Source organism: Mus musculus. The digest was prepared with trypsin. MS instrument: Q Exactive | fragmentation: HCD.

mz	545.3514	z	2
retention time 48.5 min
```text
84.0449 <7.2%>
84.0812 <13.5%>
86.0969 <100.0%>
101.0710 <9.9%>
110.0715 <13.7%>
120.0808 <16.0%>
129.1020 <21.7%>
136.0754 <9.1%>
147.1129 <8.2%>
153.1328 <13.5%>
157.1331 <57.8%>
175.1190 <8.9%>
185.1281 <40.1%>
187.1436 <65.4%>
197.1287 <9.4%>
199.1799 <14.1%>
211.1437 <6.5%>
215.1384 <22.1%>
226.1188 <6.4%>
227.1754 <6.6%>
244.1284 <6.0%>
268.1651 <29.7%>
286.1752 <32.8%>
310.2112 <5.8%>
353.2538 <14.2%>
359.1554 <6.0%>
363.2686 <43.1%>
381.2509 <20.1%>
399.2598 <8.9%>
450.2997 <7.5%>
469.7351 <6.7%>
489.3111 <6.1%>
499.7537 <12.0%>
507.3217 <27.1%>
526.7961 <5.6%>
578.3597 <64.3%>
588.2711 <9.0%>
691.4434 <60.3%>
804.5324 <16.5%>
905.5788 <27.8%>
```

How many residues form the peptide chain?
Peptide length = 11 residues.

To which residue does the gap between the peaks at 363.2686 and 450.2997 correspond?
Spacing 87.0311 -> serine (S), residue mass 87.0320.

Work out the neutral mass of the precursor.
Result 1088.688 Da; calc: (m/z − 1.00728) × 2.

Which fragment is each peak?
mz,ion
153.13,y1 +K[Label:13C(6)]
363.27,y3 +PL
450.30,y4 +S
507.32,y5 +G
578.36,y6 +A
691.44,y7 +I
804.53,y8 +L
905.58,y9 +T
185.13,b2 +AL
286.18,b3 +T
399.26,b4 +L
489.31,y5-H2O
268.17,b3-H2O
381.25,b4-H2O
157.13,a2
187.14,int LT-CO
197.13,int LT-H2O
199.18,int LI-CO
211.14,int PL
215.14,int LT
227.18,int LI
86.10,Imm-L/I

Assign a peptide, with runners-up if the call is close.
* ALTLIAGSPLK[Label:13C(6)] (confidence 0.99)